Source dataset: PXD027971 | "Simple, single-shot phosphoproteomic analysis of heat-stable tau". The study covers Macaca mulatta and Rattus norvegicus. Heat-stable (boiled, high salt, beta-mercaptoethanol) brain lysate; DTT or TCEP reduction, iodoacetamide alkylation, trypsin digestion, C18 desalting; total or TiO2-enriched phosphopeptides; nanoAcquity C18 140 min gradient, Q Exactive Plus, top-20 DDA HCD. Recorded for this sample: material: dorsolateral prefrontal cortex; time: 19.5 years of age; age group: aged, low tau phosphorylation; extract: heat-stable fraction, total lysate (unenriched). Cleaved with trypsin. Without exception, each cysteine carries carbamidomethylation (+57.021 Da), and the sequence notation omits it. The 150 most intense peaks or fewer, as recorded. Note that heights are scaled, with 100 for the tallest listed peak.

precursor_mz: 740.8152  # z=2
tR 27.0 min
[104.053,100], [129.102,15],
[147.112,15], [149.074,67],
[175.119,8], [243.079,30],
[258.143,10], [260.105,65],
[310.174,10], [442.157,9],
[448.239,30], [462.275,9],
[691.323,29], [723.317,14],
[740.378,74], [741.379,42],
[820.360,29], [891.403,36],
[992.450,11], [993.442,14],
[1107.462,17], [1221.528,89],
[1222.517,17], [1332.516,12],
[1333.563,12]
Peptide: MQNDTAENETAEK (firm, 99%)
PTMs: none | Neutral mass: 1479.616 Da | Residues whose order the peaks leave open: M1-Q2, N3-D4, N8-E9, T10-E12
Annotation: 104.053 (immonium M); 129.102 (y1-H2O); 147.112 (y1); 243.079 (b2-NH3); 258.143 (y2-H2O); 260.105 (b2); 448.239 (y4); 691.323 (y6); 820.360 (y7); 891.403 (y8); 992.450 (y9); 1221.528 (y11)